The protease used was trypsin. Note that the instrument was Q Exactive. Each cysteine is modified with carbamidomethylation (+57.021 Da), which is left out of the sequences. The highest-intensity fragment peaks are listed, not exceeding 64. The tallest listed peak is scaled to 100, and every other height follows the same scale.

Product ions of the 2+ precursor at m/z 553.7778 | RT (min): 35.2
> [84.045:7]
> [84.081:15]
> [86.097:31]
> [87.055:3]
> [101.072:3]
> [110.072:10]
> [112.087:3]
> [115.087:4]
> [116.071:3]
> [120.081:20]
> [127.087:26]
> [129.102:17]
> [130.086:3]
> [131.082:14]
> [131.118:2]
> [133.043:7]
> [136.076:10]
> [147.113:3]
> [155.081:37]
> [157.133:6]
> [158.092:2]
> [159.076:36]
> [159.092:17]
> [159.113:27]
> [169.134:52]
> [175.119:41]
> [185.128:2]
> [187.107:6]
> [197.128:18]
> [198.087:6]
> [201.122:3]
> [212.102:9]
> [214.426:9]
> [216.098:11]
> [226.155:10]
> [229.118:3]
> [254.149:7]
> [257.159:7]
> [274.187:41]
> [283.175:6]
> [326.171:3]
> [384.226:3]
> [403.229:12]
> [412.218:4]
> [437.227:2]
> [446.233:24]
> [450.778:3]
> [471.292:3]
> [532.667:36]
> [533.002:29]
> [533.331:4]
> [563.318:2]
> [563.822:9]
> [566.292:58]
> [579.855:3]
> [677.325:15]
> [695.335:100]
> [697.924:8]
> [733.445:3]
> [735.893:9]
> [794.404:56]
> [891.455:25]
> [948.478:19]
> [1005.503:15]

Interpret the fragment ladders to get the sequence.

Neutral mass 1105.541 Da (precursor m/z 553.7778, 2+).

We read the y series from the C-terminus, starting from water plus a proton (19.018):
y1 175.119: +156.101 = R
y2 274.187: +99.068 = V
y3 403.229: +129.042 = E
y4 566.292: +163.063 = Y
y5 695.335: +129.043 = E
y6 794.404: +99.069 = V
y7 891.455: +97.051 = P
y8 948.478: +57.023 = G
y9 1005.503: +57.025 = G
Whole peptide (MH+) minus the last y ion: 101.05 = T

The b series goes from the N-terminus, and its starting value is a proton (1.007):
b2 159.076: +158.069 = a gap that fits A + S, or G + T (order open)
b3 216.098: +57.022 = G
b5 412.218: +196.120 = a gap that fits P + V (order open)

We match the spectrum to TGGPVEYEVR, calculated mass 1105.540 Da.

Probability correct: 99%
Marked peaks:
- y1, 175.119
- y2, 274.187
- y3, 403.229
- y4, 566.292
- y5, 695.335
- y6, 794.404
- y7, 891.455
- y7++, 446.233
- y8, 948.478
- y9, 1005.503
- b2, 159.076
- b3, 216.098
- b5, 412.218
- y1-NH3, 158.092
- y2-NH3, 257.159
- y5-H2O, 677.325
- y7-H2O++, 437.227
- b3-H2O, 198.087
- a2, 131.082
- a5, 384.226
- int(GP-CO), 127.087
- int(GP), 155.081
- int(PV-CO), 169.134
- int(PV), 197.128
- int(VE-CO), 201.122
- int(GGP), 212.102
- int(VE), 229.118
- int(GPV), 254.149
- int(PVE), 326.171
- imm. E-H2O, 84.045
- imm. R-NH3, 112.087
- imm. Y, 136.076